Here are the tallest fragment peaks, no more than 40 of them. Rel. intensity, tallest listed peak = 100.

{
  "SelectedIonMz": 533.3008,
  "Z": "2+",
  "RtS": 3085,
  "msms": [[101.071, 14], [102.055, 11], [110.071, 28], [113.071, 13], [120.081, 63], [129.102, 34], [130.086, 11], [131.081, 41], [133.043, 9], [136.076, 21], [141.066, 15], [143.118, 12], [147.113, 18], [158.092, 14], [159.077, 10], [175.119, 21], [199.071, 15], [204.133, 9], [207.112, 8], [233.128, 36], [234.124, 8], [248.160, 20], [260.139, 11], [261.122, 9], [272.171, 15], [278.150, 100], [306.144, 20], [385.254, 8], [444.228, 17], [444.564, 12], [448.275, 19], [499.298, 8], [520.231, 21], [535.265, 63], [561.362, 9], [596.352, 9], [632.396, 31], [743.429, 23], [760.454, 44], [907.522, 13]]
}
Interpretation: (+57.02)-TFQAITVTK, moderate, 70%
Precursor neutral mass: 1064.587 Da
Interpreted peaks: 101.07 Imm-Q | 120.08 Imm-F | 129.10 y(1)-H2O | 130.09 y(1)-NH3 | 131.08 a(1) | 147.11 y(1) | 159.08 b(1) | 248.16 y(2) | 278.15 a(2) | 306.14 b(2) | 448.28 y(4) | 561.36 y(5) | 632.40 y(6) | 743.43 y(7)-NH3 | 760.45 y(7) | 907.52 y(8)

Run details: Material from Homo sapiens was analysed. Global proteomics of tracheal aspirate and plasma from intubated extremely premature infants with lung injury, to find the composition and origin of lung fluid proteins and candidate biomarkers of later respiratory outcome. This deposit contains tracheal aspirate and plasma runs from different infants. The sample: material: blood plasma; clinical group: intubated premature infant with lung injury. Proteins were proteolysed with trypsin. The peptide ions were fragmented by HCD; the mass spectrometer was Q Exactive.